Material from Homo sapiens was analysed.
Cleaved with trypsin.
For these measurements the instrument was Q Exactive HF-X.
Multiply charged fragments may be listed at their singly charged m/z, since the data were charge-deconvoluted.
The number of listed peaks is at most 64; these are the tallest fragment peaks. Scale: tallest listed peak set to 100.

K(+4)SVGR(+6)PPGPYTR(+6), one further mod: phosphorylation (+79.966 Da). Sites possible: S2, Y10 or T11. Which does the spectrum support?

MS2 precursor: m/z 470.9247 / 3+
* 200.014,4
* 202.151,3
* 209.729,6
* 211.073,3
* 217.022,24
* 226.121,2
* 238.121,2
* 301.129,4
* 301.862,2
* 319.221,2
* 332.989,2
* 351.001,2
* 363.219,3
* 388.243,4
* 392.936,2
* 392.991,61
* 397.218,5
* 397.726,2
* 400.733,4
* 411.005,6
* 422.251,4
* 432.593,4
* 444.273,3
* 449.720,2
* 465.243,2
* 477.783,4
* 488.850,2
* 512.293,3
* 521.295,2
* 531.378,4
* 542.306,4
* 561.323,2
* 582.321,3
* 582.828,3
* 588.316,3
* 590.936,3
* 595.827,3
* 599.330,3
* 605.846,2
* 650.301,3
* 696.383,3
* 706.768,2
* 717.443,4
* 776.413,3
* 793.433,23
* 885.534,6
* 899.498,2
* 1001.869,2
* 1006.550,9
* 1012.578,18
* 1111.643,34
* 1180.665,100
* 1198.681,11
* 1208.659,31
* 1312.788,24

Site = S2; peptide = K(+4)S(ph)VGR(+6)PPGPYTR(+6). A modification at S2 accounts for y7 at 793.433, y9 at 1012.578 and y10 at 1111.643, whereas one at Y10 does not. Looking at y7 at 793.433, y9 at 1012.578 and y10 at 1111.643, the match is with S2, not with T11.

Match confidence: 0.98
Fragment annotation:
b2-H3PO4 202.151
int. VGR(+6) 319.221
y7 2+ 397.218
b7-H2O 2+ 397.726
precursor-NH3 3+ 465.243
y4 542.306
y5 599.330
y6 696.383
y7-NH3 776.413
y7 793.433
y9 1012.578
y10 1111.643
y11-H3PO4 1180.665